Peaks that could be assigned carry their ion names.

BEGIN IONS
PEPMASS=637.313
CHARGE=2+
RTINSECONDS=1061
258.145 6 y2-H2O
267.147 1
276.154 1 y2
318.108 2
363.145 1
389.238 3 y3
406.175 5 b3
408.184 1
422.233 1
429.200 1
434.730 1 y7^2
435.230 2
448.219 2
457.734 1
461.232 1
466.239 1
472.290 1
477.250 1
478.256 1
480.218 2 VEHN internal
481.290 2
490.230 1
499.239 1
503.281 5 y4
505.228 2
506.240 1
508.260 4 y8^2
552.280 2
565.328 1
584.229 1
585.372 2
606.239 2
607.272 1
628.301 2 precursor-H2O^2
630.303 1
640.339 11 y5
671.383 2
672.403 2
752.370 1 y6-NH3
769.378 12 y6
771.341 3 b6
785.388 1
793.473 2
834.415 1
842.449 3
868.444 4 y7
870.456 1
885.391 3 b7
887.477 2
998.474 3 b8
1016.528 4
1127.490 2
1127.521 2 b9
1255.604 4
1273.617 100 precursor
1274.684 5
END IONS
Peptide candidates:
- [-17.0265]-QFFVEHNIEK (prob. 99%)
Formula: C60H84N14O17; Stretches of unproven order: Q1-F2

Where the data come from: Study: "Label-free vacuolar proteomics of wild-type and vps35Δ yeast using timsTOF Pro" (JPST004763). Taxon: Saccharomyces cerevisiae. Sample conditions: strain: BY4741; material: isolated vacuoles; genotype: vps35 deletion; time: stationary phase. Protein cleavage by trypsin. Recorded on timsTOF Pro.